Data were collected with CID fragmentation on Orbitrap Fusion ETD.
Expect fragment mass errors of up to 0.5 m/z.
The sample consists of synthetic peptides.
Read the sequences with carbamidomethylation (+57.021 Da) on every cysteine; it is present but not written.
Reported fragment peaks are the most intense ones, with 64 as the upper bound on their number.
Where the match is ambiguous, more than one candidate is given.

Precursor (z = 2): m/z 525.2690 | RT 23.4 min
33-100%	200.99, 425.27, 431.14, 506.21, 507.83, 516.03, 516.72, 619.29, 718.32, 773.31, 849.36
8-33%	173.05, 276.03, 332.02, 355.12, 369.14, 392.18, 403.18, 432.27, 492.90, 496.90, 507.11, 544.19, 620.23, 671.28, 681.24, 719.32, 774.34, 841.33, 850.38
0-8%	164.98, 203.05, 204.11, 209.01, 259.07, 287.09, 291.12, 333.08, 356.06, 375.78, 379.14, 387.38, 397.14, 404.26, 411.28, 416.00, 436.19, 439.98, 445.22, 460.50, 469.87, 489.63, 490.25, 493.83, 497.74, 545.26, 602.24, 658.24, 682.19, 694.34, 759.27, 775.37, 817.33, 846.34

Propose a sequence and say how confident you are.
1) AEMVINTSGK [0.99]

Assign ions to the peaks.
- a2, 173.05
- b2, 200.99
- y2, 204.11
- y3, 291.12
- b3, 332.02
- y4, 392.18
- a4, 403.18
- y8^2, 425.27
- b4, 431.14
- b4+i, 432.27
- y9^2, 489.63
- y5, 506.21
- p-18^2, 516.03
- b5, 544.19
- b5+i, 545.26
- y6-17, 602.24
- y6, 619.29
- y6+i, 620.23
- b6, 658.24
- y7, 718.32
- y7+i, 719.32
- b7, 759.27
- b8, 846.34
- y8, 849.36
- y8+i, 850.38

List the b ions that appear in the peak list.
b2, b3, b4, b5, b6, b7 and b8.